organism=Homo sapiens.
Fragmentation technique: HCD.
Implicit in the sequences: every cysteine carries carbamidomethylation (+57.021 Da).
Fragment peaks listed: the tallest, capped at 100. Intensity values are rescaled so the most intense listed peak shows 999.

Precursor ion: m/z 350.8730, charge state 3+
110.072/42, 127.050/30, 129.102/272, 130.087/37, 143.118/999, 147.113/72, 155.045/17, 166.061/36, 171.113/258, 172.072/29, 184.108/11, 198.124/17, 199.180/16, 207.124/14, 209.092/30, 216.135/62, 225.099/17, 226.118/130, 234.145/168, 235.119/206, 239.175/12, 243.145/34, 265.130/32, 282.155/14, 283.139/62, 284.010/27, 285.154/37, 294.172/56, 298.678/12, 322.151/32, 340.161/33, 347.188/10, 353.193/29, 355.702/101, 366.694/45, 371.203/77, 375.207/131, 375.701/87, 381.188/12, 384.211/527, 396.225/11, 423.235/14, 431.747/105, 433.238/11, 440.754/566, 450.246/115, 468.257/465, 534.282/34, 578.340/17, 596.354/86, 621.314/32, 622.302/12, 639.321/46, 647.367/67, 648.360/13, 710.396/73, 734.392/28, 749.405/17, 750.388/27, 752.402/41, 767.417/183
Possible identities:
1. GLLGNKPHSK (very strong, 99%)
Calculated mass: 1049.5982 Da
Matched intensity: 88%
Neutral mass: 1049.597 Da
Order taken from the database: G1-L2
Assignments: 143.12 -> a2 | 440.75 -> y8(2+) | 384.21 -> y7(2+) | 468.26 -> y4 | 129.10 -> y1-H2O | 171.11 -> b2 | 235.12 -> internal PH | 767.42 -> y7 | 234.15 -> y2 | 375.21 -> y7-H2O(2+) | 226.12 -> y4-NH3(2+) | 450.25 -> y4-H2O | 431.75 -> y8-H2O(2+) | 355.70 -> y6(2+) | 375.70 -> y7-NH3(2+) | 596.35 -> y5 | 371.20 -> y3 | 710.40 -> y6 | 147.11 -> y1 | 216.14 -> y2-H2O | 294.17 -> y8(3+) | 110.07 -> H immonium | 285.15 -> internal LGN | 130.09 -> y1-NH3 | 243.15 -> internal NK | 322.15 -> internal PHS | 353.19 -> y3-H2O | 172.07 -> internal GN | 750.39 -> y7-NH3 | 578.34 -> y5-H2O | 749.41 -> y7-H2O | 225.10 -> internal HS | 207.12 -> internal PH-CO | 298.68 -> y5(2+) | 347.19 -> y6-NH3(2+)